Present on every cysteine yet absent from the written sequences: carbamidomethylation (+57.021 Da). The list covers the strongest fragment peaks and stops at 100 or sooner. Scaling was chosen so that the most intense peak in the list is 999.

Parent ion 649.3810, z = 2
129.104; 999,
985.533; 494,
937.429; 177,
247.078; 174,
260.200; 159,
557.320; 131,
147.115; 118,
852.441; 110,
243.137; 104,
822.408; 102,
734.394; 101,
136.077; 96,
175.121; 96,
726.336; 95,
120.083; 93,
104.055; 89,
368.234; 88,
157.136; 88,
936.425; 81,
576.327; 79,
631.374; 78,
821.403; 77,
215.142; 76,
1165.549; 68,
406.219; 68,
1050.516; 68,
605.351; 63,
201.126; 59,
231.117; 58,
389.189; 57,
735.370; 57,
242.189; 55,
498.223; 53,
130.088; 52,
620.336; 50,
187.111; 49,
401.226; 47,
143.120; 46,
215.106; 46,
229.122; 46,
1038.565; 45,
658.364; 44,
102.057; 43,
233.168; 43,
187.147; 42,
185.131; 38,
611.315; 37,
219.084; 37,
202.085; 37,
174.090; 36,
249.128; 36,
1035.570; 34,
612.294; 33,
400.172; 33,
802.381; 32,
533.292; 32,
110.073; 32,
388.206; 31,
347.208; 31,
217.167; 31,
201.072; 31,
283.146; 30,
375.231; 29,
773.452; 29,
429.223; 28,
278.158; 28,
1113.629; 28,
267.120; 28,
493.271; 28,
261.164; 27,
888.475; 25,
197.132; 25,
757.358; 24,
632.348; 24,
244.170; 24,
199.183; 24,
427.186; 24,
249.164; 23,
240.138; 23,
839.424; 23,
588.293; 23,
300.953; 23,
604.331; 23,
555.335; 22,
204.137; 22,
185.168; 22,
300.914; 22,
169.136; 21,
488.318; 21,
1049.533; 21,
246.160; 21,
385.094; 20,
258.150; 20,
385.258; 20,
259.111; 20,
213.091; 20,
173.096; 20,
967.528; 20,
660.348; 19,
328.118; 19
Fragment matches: 147.115 -> y1 +K, 260.200 -> y2 +I, 375.231 -> y3 +D, 488.318 -> y4 +I, 773.452 -> y7 +DVA, 888.475 -> y8 +D, 985.533 -> y9 +P, 493.271 -> y9 2+, 1113.629 -> y10 +K, 557.320 -> y10 2+, 185.131 -> b2 +AL, 1038.565 -> b10, 576.327 -> b11 2+ +I, 129.104 -> y1-H2O, 130.088 -> y1-NH3, 242.189 -> y2-H2O, 967.528 -> y9-H2O, 605.351 -> y11-NH3 2+, 157.136 -> a2, 328.118 -> int(PDD), 427.186 -> int(PDDV), 498.223 -> int(PDDVA), 611.315 -> int(PDDVAI)
Best candidate: ALKPDDVAIDIK
Confidence: confident, 99%
Chemical formula: C58H100N14O19 | Monoisotopic mass: 1296.7289 Da | Share of listed intensity explained: 42% | Backbone bonds with an ion: 8 of 11 | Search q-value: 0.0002 | Protein: NAD(P)-dependent alcohol dehydrogenase (RAK27_17310, A0AAW9KB76) | Position in protein: 29-40 | Observed mass: 1296.747 Da

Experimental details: Sample details: material: bacterial cells; medium: meat simulation medium; time: exponential growth phase. Proteolysis: trypsin. These are HCD spectra acquired on Q Exactive HF-X.